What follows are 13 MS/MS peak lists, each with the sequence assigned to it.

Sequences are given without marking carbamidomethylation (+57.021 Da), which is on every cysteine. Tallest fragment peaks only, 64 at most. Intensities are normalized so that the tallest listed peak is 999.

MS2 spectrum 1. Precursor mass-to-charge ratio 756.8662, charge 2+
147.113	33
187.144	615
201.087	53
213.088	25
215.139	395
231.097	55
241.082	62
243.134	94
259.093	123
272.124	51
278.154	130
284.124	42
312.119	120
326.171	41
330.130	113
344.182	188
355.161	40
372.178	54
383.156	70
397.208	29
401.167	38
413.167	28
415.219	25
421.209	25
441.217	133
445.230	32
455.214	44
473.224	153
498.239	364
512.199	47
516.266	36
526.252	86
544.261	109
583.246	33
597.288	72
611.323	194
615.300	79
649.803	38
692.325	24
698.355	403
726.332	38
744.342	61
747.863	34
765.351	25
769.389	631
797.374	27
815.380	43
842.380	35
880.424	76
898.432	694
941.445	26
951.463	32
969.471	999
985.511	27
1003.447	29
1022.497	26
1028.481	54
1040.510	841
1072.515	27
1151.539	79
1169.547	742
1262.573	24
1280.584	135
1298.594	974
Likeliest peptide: TLEEAAEASLGYMK
Match probability: 0.99
Intensity explained: 94%
Explained peaks:
- y1+, 147.113
- a2+, 187.144
- internal-EA, 201.087
- b2+, 215.139
- internal-EE-CO, 231.097
- internal-EE-H2O, 241.082
- internal-LE, 243.134
- internal-EE, 259.093
- internal-EAA, 272.124
- y2+, 278.154
- internal-EEA-H2O, 312.119
- b3-H2O+, 326.171
- internal-EEA, 330.130
- b3+, 344.182
- internal-LEE, 372.178
- internal-EEAA, 401.167
- internal-SLGY, 421.209
- y3+, 441.217
- a4+, 445.230
- b4-H2O+, 455.214
- b4+, 473.224
- y4+, 498.239
- a5+, 516.266
- b5-H2O+, 526.252
- b5+, 544.261
- b6-H2O+, 597.288
- y5+, 611.323
- b6+, 615.300
- y12++, 649.803
- y6+, 698.355
- b7-H2O+, 726.332
- b7+, 744.342
- prec-H2O++, 747.863
- y7+, 769.389
- b8-H2O+, 797.374
- b8+, 815.380
- y8-H2O+, 880.424
- y8+, 898.432
- y9-H2O+, 951.463
- y9+, 969.471
- y10-H2O+, 1022.497
- y10+, 1040.510
- b11+, 1072.515
- y11-H2O+, 1151.539
- y11+, 1169.547
- y12-H2O+, 1280.584
- y12+, 1298.594

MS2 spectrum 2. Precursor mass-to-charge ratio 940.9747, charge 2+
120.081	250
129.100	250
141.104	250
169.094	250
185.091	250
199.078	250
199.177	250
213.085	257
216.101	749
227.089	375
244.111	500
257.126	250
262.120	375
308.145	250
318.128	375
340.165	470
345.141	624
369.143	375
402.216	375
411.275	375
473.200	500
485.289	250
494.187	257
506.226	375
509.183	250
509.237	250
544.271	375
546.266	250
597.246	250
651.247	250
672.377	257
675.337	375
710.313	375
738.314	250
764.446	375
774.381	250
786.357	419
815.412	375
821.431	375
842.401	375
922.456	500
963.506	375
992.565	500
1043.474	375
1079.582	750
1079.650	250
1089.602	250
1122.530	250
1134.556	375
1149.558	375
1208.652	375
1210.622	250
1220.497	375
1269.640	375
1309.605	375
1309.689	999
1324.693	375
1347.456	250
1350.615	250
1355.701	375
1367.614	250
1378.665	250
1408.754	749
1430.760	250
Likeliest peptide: SQEQVTESLDYLLEVK
Match probability: 0.99
Intensity explained: 26%
Explained peaks:
- b2+, 216.101
- internal-TES, 318.128
- b3+, 345.141
- b4+, 473.200
- y6+, 764.446
- y8+, 992.565
- y9+, 1079.582
- y10+, 1208.652
- y11+, 1309.689
- y12+, 1408.754

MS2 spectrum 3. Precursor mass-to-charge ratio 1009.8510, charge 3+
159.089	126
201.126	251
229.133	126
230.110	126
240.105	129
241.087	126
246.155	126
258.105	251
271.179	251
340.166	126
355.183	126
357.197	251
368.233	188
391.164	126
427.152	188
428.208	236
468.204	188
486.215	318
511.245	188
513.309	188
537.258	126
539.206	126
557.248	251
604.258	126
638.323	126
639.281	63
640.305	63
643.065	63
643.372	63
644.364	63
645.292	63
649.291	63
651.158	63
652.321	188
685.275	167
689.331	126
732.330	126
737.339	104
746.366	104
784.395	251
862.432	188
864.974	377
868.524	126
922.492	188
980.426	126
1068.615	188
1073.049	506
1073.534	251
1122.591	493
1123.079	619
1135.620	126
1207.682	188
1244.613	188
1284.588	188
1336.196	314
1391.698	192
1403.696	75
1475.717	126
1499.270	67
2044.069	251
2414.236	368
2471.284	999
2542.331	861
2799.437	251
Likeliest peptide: DIQEAGGIVTAEDLNNYRAELIEQPLR
Match probability: 0.99
Intensity explained: 54%
Explained peaks:
- a2+, 201.126
- y2-NH3+, 271.179
- y3-NH3+, 368.233
- b4-H2O+, 468.204
- b4+, 486.215
- y4+, 513.309
- b5+, 557.248
- b8+, 784.395
- y14++, 864.974
- y7+, 868.524
- y15++, 922.492
- y9+, 1068.615
- y18++, 1073.049
- y19++, 1122.591
- y10-NH3+, 1207.682
- y24++, 1336.196
- y25-NH3++, 1391.698
- y17+, 2044.069
- y21+, 2414.236
- y22+, 2471.284
- y23+, 2542.331
- y25+, 2799.437

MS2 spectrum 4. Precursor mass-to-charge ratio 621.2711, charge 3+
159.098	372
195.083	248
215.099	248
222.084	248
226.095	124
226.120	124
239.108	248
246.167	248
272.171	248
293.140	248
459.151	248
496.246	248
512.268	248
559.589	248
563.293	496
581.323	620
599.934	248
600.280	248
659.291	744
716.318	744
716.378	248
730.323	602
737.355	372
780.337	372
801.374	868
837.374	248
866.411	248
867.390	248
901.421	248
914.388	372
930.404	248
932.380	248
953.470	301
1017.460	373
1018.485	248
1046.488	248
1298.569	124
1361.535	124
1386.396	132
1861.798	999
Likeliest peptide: THAYGWESEAAM(ox)EHAR
Match probability: 0.90
Intensity explained: 43%
Explained peaks:
- prec-CH4SO+++, 599.934
- y5+, 659.291
- b6+, 716.318
- y6+, 730.323
- y7+, 801.374
- y8-CH4SO+, 866.411
- b8-H2O+, 914.388
- y8+, 930.404
- b8+, 932.380
- y9+, 1017.460
- prec+, 1861.798

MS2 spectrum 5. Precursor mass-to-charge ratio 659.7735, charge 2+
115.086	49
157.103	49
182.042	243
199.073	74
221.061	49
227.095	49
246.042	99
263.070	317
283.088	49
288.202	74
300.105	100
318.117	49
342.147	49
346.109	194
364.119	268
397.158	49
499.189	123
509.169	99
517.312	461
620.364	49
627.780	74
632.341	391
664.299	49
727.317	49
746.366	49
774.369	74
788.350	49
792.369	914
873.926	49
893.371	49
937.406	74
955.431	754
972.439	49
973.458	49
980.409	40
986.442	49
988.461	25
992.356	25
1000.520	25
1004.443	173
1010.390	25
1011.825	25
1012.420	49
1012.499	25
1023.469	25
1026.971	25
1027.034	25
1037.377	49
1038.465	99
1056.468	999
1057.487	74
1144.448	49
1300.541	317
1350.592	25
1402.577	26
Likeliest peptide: DM(ox)TYCDTQLR
Match probability: 0.99
Intensity explained: 67%
Explained peaks:
- b2-CH4SO+, 199.073
- b2+, 263.070
- y2+, 288.202
- b3-H2O+, 346.109
- b3+, 364.119
- b4-H2O+, 509.169
- y4+, 517.312
- prec-CH4SO++, 627.780
- y5+, 632.341
- y6-H2O+, 774.369
- y6+, 792.369
- y7-H2O+, 937.406
- y7+, 955.431
- y8-H2O+, 1038.465
- y8+, 1056.468
- b9+, 1144.448

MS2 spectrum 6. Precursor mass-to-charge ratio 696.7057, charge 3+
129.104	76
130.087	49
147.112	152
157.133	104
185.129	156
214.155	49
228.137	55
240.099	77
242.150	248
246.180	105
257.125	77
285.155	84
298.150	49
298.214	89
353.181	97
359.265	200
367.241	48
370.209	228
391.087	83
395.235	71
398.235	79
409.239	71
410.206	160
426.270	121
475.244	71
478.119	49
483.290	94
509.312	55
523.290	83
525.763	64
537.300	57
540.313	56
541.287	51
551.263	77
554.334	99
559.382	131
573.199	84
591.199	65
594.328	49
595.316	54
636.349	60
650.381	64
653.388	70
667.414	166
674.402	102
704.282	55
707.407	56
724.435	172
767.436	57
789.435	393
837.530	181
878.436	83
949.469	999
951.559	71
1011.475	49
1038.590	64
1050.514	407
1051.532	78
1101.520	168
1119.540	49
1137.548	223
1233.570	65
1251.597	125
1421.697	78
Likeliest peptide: AILQQLGLNSTCDDSILVK
Match probability: 0.99
Intensity explained: 74%
Explained peaks:
- y1-H2O+, 129.104
- y1-NH3+, 130.087
- y1+, 147.112
- a2+, 157.133
- b2+, 185.129
- internal-LQ-CO, 214.155
- internal-LQ, 242.150
- y2+, 246.180
- internal-QQ, 257.125
- internal-GLN, 285.155
- b3+, 298.214
- y3+, 359.265
- internal-LQQ, 370.209
- b4-NH3+, 409.239
- b4+, 426.270
- y8++, 475.244
- internal-ILQQ, 483.290
- y9++, 525.763
- b5-NH3+, 537.300
- b5+, 554.334
- y5+, 559.382
- b6-NH3+, 650.381
- b6+, 667.414
- y6+, 674.402
- b7-NH3+, 707.407
- b7+, 724.435
- y7+, 789.435
- b8+, 837.530
- y8+, 949.469
- b9+, 951.559
- b10+, 1038.590
- y9+, 1050.514
- y10-H2O+, 1119.540
- y10+, 1137.548
- y11-H2O+, 1233.570
- y11+, 1251.597
- y13+, 1421.697

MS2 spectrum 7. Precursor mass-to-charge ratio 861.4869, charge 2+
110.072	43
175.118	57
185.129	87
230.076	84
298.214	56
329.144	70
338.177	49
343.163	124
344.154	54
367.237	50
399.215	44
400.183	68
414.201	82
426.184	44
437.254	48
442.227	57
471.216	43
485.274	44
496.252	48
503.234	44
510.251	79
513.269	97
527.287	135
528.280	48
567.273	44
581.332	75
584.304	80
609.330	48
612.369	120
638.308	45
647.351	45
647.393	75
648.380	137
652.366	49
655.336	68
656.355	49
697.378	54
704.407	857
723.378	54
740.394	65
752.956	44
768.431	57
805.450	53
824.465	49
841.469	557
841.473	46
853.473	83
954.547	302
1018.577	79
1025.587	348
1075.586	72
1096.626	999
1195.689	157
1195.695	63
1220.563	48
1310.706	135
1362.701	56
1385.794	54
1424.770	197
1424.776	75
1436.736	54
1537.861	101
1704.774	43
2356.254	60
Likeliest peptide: LALNDVAALHGPIVYR
Match probability: 0.99
Intensity explained: 71%; From protein: Amine oxidase (IL4I1, A0A8D0TQD1); Location: 427-442
Explained peaks:
- imm(H), 110.072
- y1+, 175.118
- b2+, 185.129
- internal-ND, 230.076
- b3+, 298.214
- internal-NDV, 329.144
- y2+, 338.177
- internal-LND, 343.163
- internal-GPIV, 367.237
- internal-NDVA, 400.183
- internal-ALND, 414.201
- y3+, 437.254
- internal-LNDV, 442.227
- b5-NH3+, 510.251
- b5+, 527.287
- b6-NH3+, 609.330
- y12-NH3++, 647.351
- y5+, 647.393
- b7+, 697.378
- y6+, 704.407
- b8+, 768.431
- y7+, 841.469
- y8+, 954.547
- b10+, 1018.577
- y9+, 1025.587
- b11+, 1075.586
- y10+, 1096.626
- y11+, 1195.695
- y12+, 1310.706
- y13+, 1424.770
- y14+, 1537.861

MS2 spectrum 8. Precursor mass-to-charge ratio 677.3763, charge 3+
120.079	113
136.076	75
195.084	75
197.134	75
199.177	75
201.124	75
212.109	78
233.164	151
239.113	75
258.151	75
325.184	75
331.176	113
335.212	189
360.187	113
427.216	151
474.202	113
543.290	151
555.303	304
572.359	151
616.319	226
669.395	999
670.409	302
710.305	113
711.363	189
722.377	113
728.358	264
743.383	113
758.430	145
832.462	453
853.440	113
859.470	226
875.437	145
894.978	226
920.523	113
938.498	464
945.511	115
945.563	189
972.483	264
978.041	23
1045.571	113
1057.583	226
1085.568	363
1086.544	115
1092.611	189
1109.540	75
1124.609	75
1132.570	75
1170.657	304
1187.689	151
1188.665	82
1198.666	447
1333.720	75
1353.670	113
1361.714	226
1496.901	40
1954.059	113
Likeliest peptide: AGLAGSRDPLFIYPNIIGR
Match probability: 0.90
Intensity explained: 54%
Explained peaks:
- imm(F), 120.079
- imm(Y), 136.076
- internal-PNI, 325.184
- y6++, 335.212
- b11++, 543.290
- y5+, 572.359
- y6+, 669.395
- b8+, 728.358
- y7+, 832.462
- y15++, 859.470
- y16++, 894.978
- b10+, 938.498
- y8+, 945.563
- b11+, 1085.568
- y9+, 1092.611
- a12+, 1170.657
- y10-NH3+, 1188.665
- b12+, 1198.666
- a13+, 1333.720
- b13+, 1361.714

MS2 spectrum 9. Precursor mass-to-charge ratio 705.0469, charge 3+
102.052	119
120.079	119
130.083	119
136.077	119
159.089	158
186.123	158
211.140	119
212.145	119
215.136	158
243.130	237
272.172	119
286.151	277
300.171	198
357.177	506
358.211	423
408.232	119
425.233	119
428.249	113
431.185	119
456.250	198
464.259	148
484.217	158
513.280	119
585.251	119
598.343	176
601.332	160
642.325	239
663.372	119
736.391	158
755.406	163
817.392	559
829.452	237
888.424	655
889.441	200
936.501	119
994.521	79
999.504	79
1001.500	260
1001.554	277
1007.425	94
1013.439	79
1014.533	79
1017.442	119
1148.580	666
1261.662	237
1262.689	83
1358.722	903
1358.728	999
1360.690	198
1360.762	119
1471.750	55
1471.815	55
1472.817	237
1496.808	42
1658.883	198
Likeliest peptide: LENVWLPLFLASEHFAAR
Match probability: 0.99
Intensity explained: 55%
Explained peaks:
- imm(F), 120.079
- imm(W), 159.089
- a2+, 215.136
- b2+, 243.130
- y3-NH3+, 300.171
- b3+, 357.177
- internal-PLF, 358.211
- a4+, 428.249
- b4+, 456.250
- y4+, 464.259
- internal-NVWL, 513.280
- y5+, 601.332
- b5+, 642.325
- b6+, 755.406
- y7+, 817.392
- y14++, 829.452
- y8+, 888.424
- y9+, 1001.500
- y10+, 1148.580
- y11+, 1261.662
- y12+, 1358.722
- y13+, 1471.815

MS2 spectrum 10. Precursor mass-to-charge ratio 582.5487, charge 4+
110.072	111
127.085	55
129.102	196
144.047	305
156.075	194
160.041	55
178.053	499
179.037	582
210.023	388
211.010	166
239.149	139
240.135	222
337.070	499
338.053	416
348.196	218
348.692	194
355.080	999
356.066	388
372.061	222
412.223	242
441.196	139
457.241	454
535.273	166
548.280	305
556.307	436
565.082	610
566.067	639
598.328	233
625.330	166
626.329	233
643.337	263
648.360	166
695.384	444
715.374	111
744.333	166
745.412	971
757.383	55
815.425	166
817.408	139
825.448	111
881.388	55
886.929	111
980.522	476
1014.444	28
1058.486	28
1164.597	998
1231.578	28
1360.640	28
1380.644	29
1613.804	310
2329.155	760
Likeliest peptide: KEAGAVSATQM(ox)EKPTSPSVQKH
Match probability: 0.90
Intensity explained: 28%; From protein: Membrane cofactor protein (LOC100736569, A0A8D1VQH9); Location: 407-428
Explained peaks:
- imm(H), 110.072
- y1+, 156.075
- b2-H2O+, 240.135
- y6++, 348.196
- b8-H2O++, 348.692
- y3+, 412.223
- b5+, 457.241
- b6+, 556.307
- y5+, 598.328
- b7-H2O+, 625.330
- b7+, 643.337
- y6+, 695.384
- b9+, 815.425
- y9+, 980.522
- y14+, 1613.804

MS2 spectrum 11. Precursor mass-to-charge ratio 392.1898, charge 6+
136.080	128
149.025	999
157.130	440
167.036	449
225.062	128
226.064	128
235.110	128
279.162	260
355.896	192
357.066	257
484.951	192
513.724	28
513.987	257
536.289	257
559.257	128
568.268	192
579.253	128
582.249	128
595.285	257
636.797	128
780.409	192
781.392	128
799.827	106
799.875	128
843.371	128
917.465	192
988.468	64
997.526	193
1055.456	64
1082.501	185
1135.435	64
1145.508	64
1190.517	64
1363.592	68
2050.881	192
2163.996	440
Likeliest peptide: ALLNNSHYYHM(ox)AHGKDFASR
Match probability: 0.90
Intensity explained: 37%
Explained peaks:
- a2+, 157.130
- y10-H2O++, 559.257
- y10++, 568.268
- y14+++, 579.253
- y5+, 595.285
- y11++, 636.797
- y7+, 780.409
- y13++, 799.875
- y8+, 917.465
- y18++, 1082.501
- y17+, 2050.881
- y18+, 2163.996

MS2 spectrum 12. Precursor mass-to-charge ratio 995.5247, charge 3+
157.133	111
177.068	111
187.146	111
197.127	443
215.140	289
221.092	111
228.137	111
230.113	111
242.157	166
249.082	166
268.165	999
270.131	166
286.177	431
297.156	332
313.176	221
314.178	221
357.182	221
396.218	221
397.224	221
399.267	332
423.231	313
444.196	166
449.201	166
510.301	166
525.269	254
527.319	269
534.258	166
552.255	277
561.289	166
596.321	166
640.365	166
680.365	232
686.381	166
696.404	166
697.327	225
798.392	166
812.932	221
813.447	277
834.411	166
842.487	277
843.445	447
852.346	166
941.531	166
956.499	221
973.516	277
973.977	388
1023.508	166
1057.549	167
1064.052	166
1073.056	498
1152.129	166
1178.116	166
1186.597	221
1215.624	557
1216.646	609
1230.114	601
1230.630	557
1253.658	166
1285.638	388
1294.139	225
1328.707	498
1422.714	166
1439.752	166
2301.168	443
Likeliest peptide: ITALQSAGVVVSM(ox)SPAQLGTTIYKEFEK
Match probability: 0.90
Intensity explained: 37%; From protein: Succinate--CoA ligase [ADP/GDP-forming] subunit alpha, mitochondrial (SUCLG1, O19069); Location: 315-342
Explained peaks:
- a2+, 187.146
- b2-H2O+, 197.127
- b2+, 215.140
- internal-AGV, 228.137
- b3-H2O+, 268.165
- b3+, 286.177
- internal-PAQ, 297.156
- b4+, 399.267
- y3+, 423.231
- b5-NH3+, 510.301
- b5+, 527.319
- y4-H2O+, 534.258
- y5+, 680.365
- y14++, 812.932
- y7+, 956.499
- y8+, 1057.549
- y19-NH3++, 1064.052
- y10+, 1215.624
- y11+, 1328.707
- b15-H2O+, 1439.752

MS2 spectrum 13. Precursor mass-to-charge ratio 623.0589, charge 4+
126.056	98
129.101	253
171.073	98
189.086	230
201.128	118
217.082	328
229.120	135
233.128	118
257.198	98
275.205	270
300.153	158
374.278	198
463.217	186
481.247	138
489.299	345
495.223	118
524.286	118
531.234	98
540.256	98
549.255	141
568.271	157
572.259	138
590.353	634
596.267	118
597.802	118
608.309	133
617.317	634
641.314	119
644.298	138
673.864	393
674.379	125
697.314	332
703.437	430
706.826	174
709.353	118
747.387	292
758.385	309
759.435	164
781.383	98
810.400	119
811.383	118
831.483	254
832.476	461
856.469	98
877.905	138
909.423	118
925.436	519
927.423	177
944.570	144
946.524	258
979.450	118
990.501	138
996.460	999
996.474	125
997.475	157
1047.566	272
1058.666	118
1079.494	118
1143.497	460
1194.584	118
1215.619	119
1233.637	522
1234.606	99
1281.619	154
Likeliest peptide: SEITHELDAM(ox)IGETNELTDVKK
Match probability: 0.99
Intensity explained: 71%
Explained peaks:
- y1-H2O+, 129.101
- a2+, 189.086
- b2+, 217.082
- internal-LD, 229.120
- y2-H2O+, 257.198
- y2+, 275.205
- internal-LDA, 300.153
- y3+, 374.278
- b8++, 463.217
- y4+, 489.299
- internal-HELD, 495.223
- y9++, 524.286
- b5+, 568.271
- b10++, 572.259
- y5+, 590.353
- y11-H2O++, 608.309
- y11++, 617.317
- y17+++, 641.314
- y12++, 673.864
- b6+, 697.314
- y6+, 703.437
- y13++, 747.387
- y20+++, 758.385
- b7+, 810.400
- y7+, 832.476
- b8+, 925.436
- y8+, 946.524
- b9+, 996.460
- y9+, 1047.566
- b10-CH4SO+, 1079.494
- b10+, 1143.497
- y11-H2O+, 1215.619
- y11+, 1233.637

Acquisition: Organism: Sus scrofa domesticus. Sperm pellets extracted in urea/thiourea/CHAPS buffer, cleaned by 1D SDS-PAGE, in-gel trypsin digestion; nanoLC C18 180 min gradient on TripleTOF 5600, data-dependent acquisition for the spectral library and SWATH for quantification. Sample details: material: spermatozoa. The proteins had been digested by trypsin. Note that the instrument was TripleTOF 5600.